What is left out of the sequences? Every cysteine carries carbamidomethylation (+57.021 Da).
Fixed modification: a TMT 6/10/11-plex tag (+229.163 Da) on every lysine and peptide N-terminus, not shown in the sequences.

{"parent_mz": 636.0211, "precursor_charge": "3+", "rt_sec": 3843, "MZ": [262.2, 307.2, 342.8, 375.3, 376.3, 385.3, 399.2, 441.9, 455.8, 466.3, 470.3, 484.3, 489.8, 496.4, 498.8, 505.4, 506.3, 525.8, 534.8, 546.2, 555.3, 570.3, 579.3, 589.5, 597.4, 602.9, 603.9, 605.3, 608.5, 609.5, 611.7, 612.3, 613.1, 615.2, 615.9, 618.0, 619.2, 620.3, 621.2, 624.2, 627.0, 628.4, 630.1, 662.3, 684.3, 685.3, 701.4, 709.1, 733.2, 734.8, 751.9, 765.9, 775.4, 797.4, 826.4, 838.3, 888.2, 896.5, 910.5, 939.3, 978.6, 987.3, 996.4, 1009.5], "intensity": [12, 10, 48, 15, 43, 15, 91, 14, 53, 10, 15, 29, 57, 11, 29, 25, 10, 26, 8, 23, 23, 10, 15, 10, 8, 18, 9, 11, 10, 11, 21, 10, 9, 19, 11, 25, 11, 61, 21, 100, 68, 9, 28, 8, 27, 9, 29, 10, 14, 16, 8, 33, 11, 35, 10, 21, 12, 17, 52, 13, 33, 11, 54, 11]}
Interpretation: VHFALLGTW[Dioxidation]DEK [90%]
Bonds covered: 10 of 11; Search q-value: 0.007; Taxon: Mus musculus; Order not shown by the fragments: V1-H2
Ions assigned: 307.2 is b3 2+; 342.8 is b4 2+; 376.3 is y1; 399.2 is b5 2+; 455.8 is b6 2+; 466.3 is b2; 470.3 is y5 2+; 484.3 is b7 2+; 498.8 is y6 2+; 505.4 is y2; 506.3 is y2 isotope; 534.8 is b8 2+; 555.3 is y7 2+; 612.3 is y8 2+; 620.3 is y3; 621.2 is y3 isotope; 630.1 is precursor-H2O 3+; 684.3 is b4; 685.3 is b4 isotope; 701.4 is b10 2+; 765.9 is b11 2+; 797.4 is b5; 838.3 is y4; 910.5 is b6; 939.3 is y5; 996.4 is y6

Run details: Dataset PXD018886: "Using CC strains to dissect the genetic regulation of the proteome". Biological source: Mus musculus. Recorded for this sample: material: liver; strain: Collaborative Cross inbred strains (mixed); mixed: 10 Collaborative Cross mice of both sexes plus pooled reference channel. enzyme=trypsin. Mass spectrometer: Orbitrap Fusion Lumos. Fragmentation method: CID. Expect fragment mass errors of up to 0.5 m/z.